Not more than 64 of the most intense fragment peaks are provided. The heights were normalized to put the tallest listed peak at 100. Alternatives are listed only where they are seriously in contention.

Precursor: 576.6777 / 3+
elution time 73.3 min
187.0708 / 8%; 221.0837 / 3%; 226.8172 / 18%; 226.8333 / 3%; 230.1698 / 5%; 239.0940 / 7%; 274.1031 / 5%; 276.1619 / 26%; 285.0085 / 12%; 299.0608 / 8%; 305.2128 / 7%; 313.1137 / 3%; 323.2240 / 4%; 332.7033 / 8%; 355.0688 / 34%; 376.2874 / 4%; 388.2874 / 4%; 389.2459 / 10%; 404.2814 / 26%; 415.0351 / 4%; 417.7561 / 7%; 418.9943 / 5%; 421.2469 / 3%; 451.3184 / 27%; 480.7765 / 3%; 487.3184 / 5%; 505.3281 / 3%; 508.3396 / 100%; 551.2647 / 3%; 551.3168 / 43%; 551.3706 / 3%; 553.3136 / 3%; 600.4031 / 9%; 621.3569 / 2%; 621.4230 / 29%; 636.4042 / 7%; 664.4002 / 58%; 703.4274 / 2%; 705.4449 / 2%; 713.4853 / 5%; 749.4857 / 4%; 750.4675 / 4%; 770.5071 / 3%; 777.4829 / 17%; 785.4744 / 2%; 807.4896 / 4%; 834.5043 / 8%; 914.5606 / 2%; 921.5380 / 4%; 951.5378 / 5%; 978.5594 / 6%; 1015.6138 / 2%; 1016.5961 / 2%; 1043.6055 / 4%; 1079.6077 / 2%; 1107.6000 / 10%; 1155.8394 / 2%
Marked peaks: 187.0708 GE internal, 274.1031 SGE internal, 305.2128 intact tag, 376.2874 a1, 404.2814 b1, 451.3184 y1, 487.3184 b2-CH4SO, 508.3396 y2, 551.3168 b2, 600.4031 b3-CH4SO, 621.4230 y3, 636.4042 a3, 664.4002 b3, 713.4853 b4-CH4SO, 749.4857 a4, 750.4675 y4, 770.5071 b5-CH4SO, 777.4829 b4, 807.4896 y5, 834.5043 b5, 914.5606 b7-CH4SO, 921.5380 b6, 951.5378 y7, 978.5594 b7, 1043.6055 b8-CH4SO, 1079.6077 a8, 1107.6000 b8
Potential peptides: {"[+304.2071]-VM[+15.9949]LLGSGELGK[+304.2071]": "99%"}
PTMs: a TMTpro tag on the N-terminus, oxidation on M2 and a TMTpro tag on K11; Elemental formula: C64[13C]14H136N14[15N]4O22S; Mass error: -2.1 ppm; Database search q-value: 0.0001; Neutral mass: 1727.011 Da; Order not fixed by the main ion series: none

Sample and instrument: The proteins were cleaved with trypsin. Spectrometer: Orbitrap Fusion Lumos.